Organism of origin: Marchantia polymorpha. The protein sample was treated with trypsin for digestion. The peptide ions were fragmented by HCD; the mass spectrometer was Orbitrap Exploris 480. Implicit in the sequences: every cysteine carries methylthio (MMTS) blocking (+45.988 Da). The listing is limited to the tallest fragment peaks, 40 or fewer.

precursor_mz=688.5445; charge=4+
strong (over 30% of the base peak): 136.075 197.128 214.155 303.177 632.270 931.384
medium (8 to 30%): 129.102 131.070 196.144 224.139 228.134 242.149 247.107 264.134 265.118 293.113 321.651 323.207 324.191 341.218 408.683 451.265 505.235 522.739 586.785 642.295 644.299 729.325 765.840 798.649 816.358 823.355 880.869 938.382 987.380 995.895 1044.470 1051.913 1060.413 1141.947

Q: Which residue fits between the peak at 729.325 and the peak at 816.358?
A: The spacing comes out at 87.033. That corresponds to serine (S), residue mass 87.032.

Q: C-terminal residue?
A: R, arginine.

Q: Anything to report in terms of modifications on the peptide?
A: No modification to report.

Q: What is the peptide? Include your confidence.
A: QLVQYEDDDDNEDKLDSSHSDQR (confidence 99%)

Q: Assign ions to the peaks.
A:
- 303.177: y2
- 505.235: y4
- 642.295: y5
- 321.651: y5^2
- 729.325: y6
- 816.358: y7
- 408.683: y7^2
- 931.384: y8
- 1044.470: y9
- 522.739: y9^2
- 586.785: y10^2
- 644.299: y11^2
- 765.840: y13^2
- 823.355: y14^2
- 880.869: y15^2
- 938.382: y16^2
- 995.895: y17^2
- 1060.413: y18^2
- 1141.947: y19^2
- 242.149: b2
- 341.218: b3
- 987.380: y17-NH3^2
- 224.139: b2-H2O
- 323.207: b3-H2O
- 324.191: b3-NH3
- 451.265: b4-H2O
- 214.155: a2
- 228.134: int(VQ)
- 265.118: int(YE-CO)
- 293.113: int(YE)
- 136.075: Y immonium

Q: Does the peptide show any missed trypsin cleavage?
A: Yes: after K14 (1 in all).

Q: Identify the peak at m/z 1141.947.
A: You are looking at y19^2 at m/z 1141.947, which corresponds to the last 19 residues (YEDDDDNEDKLDSSHSDQR), charge 2+.